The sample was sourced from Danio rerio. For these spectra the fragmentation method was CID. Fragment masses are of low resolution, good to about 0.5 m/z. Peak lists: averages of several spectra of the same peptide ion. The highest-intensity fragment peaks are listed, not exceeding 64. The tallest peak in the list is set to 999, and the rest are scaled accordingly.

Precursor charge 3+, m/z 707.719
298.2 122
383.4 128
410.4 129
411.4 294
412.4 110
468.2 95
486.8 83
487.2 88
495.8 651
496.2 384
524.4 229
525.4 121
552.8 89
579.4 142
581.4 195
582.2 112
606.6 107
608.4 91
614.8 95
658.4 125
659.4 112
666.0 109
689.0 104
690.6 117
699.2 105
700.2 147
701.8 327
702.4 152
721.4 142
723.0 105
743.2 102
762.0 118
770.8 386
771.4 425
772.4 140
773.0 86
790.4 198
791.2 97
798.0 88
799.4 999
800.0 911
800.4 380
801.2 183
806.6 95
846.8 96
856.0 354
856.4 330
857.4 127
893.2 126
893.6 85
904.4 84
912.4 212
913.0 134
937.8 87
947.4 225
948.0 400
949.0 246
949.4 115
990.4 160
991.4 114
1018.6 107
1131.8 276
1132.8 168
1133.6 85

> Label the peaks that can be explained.
y15^2 (799.4) | y9^2 (495.8) | y18^2 (948.0) | y14^2 (770.8) | y16^2 (856.0) | precursor-H2O^3 (701.8) | b4 (411.4) | b11 (1131.8) | b5 (524.4) | y17^2 (912.4) | b6 (581.4) | b11 iso1 (1132.8) | y9 (990.4) | y5 (579.4) | y12^2 (658.4) | b3 (298.2) | y9 iso1 (991.4) | b4 iso1 (412.4) | b10 (1018.6) | b8 (806.6) | b18^2 (937.8) | y8 (893.6)

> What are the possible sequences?
1. ILAILGPKPDLPDAQSEDTK (confidence 99%)

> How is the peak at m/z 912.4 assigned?
The m/z 912.4 peak is y17^2, meaning the last 17 residues (ILGPKPDLPDAQSEDTK), charge 2+.

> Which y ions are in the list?
y5, y8, y9, y12, y14, y15, y16, y17 and y18.

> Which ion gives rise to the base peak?
m/z 799.4, ion y15^2, the last 15 residues (GPKPDLPDAQSEDTK), charge 2+.

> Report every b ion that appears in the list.
b3, b4, b5, b6, b8, b10, b11 and b18.